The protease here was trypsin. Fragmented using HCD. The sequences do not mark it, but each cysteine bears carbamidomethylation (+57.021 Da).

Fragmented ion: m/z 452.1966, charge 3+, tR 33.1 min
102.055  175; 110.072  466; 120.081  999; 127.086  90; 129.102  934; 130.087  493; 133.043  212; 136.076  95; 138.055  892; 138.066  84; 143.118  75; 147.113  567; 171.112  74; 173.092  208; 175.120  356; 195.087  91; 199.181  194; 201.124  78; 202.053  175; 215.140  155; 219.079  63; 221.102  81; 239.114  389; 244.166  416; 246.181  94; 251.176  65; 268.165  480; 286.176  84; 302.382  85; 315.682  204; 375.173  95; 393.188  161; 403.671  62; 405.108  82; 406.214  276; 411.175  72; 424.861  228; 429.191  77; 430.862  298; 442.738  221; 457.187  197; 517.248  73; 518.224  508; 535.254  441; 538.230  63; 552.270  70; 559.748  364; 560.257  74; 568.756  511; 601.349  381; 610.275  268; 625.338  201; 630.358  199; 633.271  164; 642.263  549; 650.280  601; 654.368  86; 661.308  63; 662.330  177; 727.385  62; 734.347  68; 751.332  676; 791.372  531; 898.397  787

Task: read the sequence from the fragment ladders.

A neutral mass of 1353.568 Da follows from the precursor at m/z 452.1966 with charge 3+.

The y series goes from the C-terminus, and its starting value is water plus a proton (19.018):
y1 147.113: +128.095 = K
y2 246.181: +99.068 = V
y3 406.214: +160.033 = C(+57.02)
y4 535.254: +129.040 = E
y5 650.280: +115.026 = D
y6 751.332: +101.052 = T
y7 898.397: +147.065 = F
Last y -> MH+ (whole peptide): 456.18 = a gap, not read here

From a start of one proton (1.007), the b ions read from the N-terminal end:
b2 219.079: +218.072 = a mass that would fit A + M(+15.99), or M + S
b4 457.187: +238.108 = a mass that would fit H + T

These singly charged ions give only part of the sequence: [218.072][238.108]FTDECVK.

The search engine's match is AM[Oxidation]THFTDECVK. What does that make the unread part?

Gap 218.072 -> AM[Oxidation] (218.073)
Gap 238.108 -> TH (238.107)
Whole peptide: calculated 1353.569 Da, measured 1353.568.

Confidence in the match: 0.99
Assignments: y1 147.113 | y2 246.181 | y3 406.214 | y4 535.254 | y5 650.280 | y6 751.332 | y7 898.397 | y9 2+ 568.756 | b2 219.079 | b4 457.187 | y1-H2O 129.102 | y1-NH3 130.087 | y4-H2O 517.248 | y9-H2O 2+ 559.748 | y10-H2O 2+ 633.271 | b4-CH4SO 393.188 | a4 429.191 | parent-CH4SO 3+ 430.862 | TH-H2O internal 221.102 | TH internal 239.114 | DEC internal 405.108 | Imm-E 102.055 | Imm-H 110.072 | Imm-F 120.081 | Imm-C(cam) 133.043